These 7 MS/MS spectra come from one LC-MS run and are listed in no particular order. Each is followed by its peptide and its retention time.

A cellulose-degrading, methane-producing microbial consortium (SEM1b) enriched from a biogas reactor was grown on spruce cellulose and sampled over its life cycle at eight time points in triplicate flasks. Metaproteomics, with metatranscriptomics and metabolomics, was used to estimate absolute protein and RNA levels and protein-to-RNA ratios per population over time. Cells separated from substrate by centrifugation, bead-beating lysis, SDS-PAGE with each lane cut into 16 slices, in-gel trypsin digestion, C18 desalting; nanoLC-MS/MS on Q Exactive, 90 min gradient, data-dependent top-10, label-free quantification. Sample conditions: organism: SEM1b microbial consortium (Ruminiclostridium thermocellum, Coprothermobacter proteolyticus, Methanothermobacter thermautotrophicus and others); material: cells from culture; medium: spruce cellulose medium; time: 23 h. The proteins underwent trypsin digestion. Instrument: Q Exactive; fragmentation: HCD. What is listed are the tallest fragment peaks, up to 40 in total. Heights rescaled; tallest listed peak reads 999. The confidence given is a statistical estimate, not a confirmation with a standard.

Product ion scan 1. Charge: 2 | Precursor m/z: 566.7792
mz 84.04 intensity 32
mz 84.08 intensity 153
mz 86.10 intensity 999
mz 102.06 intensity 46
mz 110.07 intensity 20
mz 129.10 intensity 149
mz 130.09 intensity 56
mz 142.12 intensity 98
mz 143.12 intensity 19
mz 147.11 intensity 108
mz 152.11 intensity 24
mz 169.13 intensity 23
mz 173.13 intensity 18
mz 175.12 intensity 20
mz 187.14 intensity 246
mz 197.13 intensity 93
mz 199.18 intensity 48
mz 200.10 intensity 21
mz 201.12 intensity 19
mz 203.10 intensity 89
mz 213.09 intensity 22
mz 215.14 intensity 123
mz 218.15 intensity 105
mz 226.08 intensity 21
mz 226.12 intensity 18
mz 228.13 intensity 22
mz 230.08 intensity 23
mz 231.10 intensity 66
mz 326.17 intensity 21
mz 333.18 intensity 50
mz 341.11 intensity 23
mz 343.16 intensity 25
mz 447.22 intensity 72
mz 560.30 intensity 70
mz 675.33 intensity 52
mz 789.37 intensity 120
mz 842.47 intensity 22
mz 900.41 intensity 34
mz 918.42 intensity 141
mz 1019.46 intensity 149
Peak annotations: [(147.11, "y1"), (218.15, "y2"), (333.18, "y3"), (447.22, "y4"), (560.30, "y5"), (675.33, "y6"), (789.37, "y7"), (918.42, "y8"), (1019.46, "y9"), (215.14, "b2"), (129.10, "y1-H2O"), (130.09, "y1-NH3"), (201.12, "y2-NH3"), (900.41, "y8-H2O"), (197.13, "b2-H2O"), (326.17, "b3-H2O"), (187.14, "a2"), (203.10, "TE-CO internal"), (213.09, "TE-H2O internal"), (228.13, "LN internal"), (230.08, "ND internal"), (231.10, "TE internal"), (343.16, "NDL internal"), (84.04, "immonium E-H2O"), (84.08, "immonium K-NH3"), (86.10, "immonium L/I"), (102.06, "immonium E")]
Candidate: ITENDLNDAK
Est. probability: 99%
Recorded at 15.2 min

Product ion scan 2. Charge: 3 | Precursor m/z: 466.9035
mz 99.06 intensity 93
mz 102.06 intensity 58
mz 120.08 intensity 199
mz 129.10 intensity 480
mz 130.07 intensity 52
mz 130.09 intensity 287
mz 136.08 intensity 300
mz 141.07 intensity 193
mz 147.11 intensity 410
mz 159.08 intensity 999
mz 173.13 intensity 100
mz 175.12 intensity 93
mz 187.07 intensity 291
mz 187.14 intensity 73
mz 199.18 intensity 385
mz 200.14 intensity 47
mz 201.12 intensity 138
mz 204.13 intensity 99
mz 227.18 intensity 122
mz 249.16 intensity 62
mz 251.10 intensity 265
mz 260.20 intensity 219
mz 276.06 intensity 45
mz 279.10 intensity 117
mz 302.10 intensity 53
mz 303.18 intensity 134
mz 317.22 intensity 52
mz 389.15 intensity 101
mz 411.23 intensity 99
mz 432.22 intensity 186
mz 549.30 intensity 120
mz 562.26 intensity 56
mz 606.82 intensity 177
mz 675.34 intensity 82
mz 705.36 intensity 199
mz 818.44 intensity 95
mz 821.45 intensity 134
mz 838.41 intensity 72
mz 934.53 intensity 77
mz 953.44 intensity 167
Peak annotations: [(147.11, "y1"), (260.20, "y2"), (821.45, "y6"), (411.23, "y6^2"), (934.53, "y7"), (549.30, "y8^2"), (606.82, "y9^2"), (187.07, "b2"), (302.10, "b3"), (129.10, "y1-H2O"), (130.09, "y1-NH3"), (159.08, "a2"), (251.10, "DY-CO internal"), (279.10, "DY internal"), (562.26, "FREE internal"), (102.06, "immonium E"), (120.08, "immonium F"), (136.08, "immonium Y")]
Candidate: DADYIFREEIK
Est. probability: 99%
Recorded at 32.7 min

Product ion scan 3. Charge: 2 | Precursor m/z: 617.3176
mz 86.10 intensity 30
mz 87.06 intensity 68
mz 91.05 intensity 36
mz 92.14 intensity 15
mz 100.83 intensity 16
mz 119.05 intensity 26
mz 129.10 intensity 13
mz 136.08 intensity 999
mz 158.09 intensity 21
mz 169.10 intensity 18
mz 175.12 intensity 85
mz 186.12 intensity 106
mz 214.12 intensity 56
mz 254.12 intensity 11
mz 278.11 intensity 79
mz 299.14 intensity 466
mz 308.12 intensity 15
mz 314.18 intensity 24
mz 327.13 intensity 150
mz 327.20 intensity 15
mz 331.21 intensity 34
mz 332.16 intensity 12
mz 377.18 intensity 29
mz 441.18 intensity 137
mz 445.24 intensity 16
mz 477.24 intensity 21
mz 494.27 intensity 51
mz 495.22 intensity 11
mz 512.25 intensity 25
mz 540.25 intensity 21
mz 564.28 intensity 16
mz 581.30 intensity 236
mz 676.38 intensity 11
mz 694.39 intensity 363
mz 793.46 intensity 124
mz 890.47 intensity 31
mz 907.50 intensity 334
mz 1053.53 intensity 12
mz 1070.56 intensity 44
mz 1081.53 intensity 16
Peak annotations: [(175.12, "y1"), (331.21, "y3"), (494.27, "y4"), (581.30, "y5"), (694.39, "y6"), (793.46, "y7"), (907.50, "y8"), (1070.56, "y9"), (327.13, "b2"), (441.18, "b3"), (540.25, "b4"), (158.09, "y1-NH3"), (314.18, "y3-NH3"), (477.24, "y4-NH3"), (564.28, "y5-NH3"), (676.38, "y6-H2O"), (890.47, "y8-NH3"), (445.24, "y8-H2O^2"), (1053.53, "y9-NH3"), (299.14, "a2"), (512.25, "a4"), (186.12, "NV-CO internal"), (214.12, "NV internal"), (278.11, "YN internal"), (308.12, "SYG internal"), (327.20, "NVI internal"), (377.18, "YNV internal"), (86.10, "immonium L/I"), (87.06, "immonium N"), (136.08, "immonium Y")]
Candidate: YYNVISYGVR
Est. probability: 99%
Recorded at 32.4 min

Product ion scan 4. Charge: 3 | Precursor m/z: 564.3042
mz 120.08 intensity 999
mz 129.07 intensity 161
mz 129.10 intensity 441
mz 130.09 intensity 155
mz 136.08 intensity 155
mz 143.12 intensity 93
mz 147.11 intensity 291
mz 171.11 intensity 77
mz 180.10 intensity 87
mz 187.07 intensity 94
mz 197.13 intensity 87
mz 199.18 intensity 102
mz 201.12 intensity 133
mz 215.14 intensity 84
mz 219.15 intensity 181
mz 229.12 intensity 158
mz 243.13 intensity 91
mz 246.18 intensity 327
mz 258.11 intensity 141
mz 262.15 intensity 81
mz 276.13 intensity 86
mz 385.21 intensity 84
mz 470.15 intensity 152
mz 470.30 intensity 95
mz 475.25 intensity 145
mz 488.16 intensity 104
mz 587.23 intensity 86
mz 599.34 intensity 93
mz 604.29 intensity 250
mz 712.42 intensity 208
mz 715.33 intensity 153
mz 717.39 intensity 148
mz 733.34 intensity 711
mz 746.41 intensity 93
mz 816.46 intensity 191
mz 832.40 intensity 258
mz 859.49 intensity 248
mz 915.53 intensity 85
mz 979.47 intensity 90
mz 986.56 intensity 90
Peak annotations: [(147.11, "y1"), (246.18, "y2"), (475.25, "y4"), (604.29, "y5"), (733.34, "y6"), (832.40, "y7"), (979.47, "y8"), (470.30, "b4"), (712.42, "b6"), (859.49, "b7"), (129.10, "y1-H2O"), (130.09, "y1-NH3"), (715.33, "y6-H2O"), (201.12, "EV-CO internal"), (215.14, "LE-CO internal"), (229.12, "EV internal"), (243.13, "LE internal"), (488.16, "EEND internal"), (120.08, "immonium F")]
Candidate: IKEVLEFVEENDVK
Est. probability: 98%
Likely interfering peptide: AGEAGLGFAVVADEVRK (3+), giving b2 129.07, b3 258.11, y6 717.39, y7 816.46, y8 915.53, y9 986.56
Recorded at 36.3 min

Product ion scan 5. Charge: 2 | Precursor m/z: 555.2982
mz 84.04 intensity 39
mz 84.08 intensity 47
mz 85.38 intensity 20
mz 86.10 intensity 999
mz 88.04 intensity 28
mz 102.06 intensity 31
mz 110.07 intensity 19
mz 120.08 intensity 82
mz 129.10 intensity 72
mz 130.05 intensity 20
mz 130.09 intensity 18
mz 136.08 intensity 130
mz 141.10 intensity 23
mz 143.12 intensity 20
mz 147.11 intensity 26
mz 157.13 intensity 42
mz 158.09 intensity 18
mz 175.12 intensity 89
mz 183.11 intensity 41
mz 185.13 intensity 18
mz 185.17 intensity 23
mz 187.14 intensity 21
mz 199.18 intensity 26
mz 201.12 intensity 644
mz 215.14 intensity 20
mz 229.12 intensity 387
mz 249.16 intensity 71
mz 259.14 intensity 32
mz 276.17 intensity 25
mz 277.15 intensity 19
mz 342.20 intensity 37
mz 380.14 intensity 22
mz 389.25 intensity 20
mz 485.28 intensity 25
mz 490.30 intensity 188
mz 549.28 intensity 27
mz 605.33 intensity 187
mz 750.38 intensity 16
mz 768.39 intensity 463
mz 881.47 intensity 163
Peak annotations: [(175.12, "y1"), (276.17, "y2"), (389.25, "y3"), (490.30, "y4"), (605.33, "y5"), (768.39, "y6"), (881.47, "y7"), (229.12, "b2"), (342.20, "b3"), (158.09, "y1-NH3"), (259.14, "y2-NH3"), (750.38, "y6-H2O"), (88.04, "a1"), (201.12, "a2"), (187.14, "TL-CO internal"), (215.14, "TL internal"), (249.16, "IY-CO internal"), (277.15, "IY internal"), (380.14, "YDT internal"), (86.10, "immonium L/I"), (136.08, "immonium Y")]
Candidate: DLIYDTLTR
Est. probability: 99%
Recorded at 42.4 min

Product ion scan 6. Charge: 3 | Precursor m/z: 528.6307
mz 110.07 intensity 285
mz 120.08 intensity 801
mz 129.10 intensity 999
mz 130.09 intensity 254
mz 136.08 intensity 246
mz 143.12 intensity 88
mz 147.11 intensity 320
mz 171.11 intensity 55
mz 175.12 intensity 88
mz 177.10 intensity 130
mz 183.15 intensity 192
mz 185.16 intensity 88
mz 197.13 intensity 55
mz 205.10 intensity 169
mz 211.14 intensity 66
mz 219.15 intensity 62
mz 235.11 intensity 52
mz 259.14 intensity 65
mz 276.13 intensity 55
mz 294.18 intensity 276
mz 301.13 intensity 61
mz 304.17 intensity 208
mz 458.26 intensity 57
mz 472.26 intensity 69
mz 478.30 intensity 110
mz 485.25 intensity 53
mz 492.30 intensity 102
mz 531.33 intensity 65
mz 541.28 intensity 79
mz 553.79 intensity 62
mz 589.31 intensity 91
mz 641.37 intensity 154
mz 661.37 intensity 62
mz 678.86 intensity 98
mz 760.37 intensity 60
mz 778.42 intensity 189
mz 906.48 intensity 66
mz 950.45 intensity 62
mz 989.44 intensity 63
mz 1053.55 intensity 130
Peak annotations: [(147.11, "y1"), (294.18, "y2"), (478.30, "y4"), (641.37, "y5"), (778.42, "y6"), (906.48, "y7"), (1053.55, "y8"), (678.86, "y11^2"), (531.33, "b5"), (472.26, "b8^2"), (553.79, "b9^2"), (589.31, "b10^2"), (129.10, "y1-H2O"), (130.09, "y1-NH3"), (211.14, "b2-NH3"), (661.37, "b6-NH3"), (177.10, "GF-CO internal"), (205.10, "GF internal"), (235.11, "YA internal"), (276.13, "FQ internal"), (301.13, "HY internal"), (304.17, "VGF internal"), (485.25, "HYAL internal"), (110.07, "immonium H"), (120.08, "immonium F"), (136.08, "immonium Y")]
Candidate: KVGFVFQHYALFK
Est. probability: 99%
Recorded at 36.2 min

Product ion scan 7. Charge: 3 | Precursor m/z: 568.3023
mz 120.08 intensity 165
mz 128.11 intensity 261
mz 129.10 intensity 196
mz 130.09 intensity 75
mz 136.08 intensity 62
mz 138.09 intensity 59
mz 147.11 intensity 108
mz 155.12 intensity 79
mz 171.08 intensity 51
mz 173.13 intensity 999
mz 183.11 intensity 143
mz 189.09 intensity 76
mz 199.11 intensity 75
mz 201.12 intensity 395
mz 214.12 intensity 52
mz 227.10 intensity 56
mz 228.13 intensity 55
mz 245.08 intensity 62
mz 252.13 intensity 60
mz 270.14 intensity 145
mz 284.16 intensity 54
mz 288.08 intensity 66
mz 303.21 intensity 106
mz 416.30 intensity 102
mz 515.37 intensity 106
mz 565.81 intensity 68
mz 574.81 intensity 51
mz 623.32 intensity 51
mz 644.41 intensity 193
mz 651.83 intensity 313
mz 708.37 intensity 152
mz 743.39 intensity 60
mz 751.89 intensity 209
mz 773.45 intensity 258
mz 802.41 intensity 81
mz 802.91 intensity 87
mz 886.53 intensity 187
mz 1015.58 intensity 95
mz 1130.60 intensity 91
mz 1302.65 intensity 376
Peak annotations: [(147.11, "y1"), (303.21, "y2"), (416.30, "y3"), (515.37, "y4"), (644.41, "y5"), (773.45, "y6"), (886.53, "y7"), (1015.58, "y8"), (1130.60, "y9"), (565.81, "y9^2"), (623.32, "y10^2"), (1302.65, "y11"), (651.83, "y11^2"), (708.37, "y12^2"), (751.89, "y13^2"), (802.41, "y14^2"), (201.12, "b2"), (129.10, "y1-H2O"), (130.09, "y1-NH3"), (183.11, "b2-H2O"), (270.14, "b3-H2O"), (173.13, "a2"), (171.08, "TS-H2O internal"), (189.09, "TS internal"), (245.08, "DE internal"), (288.08, "GDD internal"), (802.91, "y14^2 iso1")]
Candidate: VTSIGDDELEEVIRK
Est. probability: 99%
Recorded at 34.5 min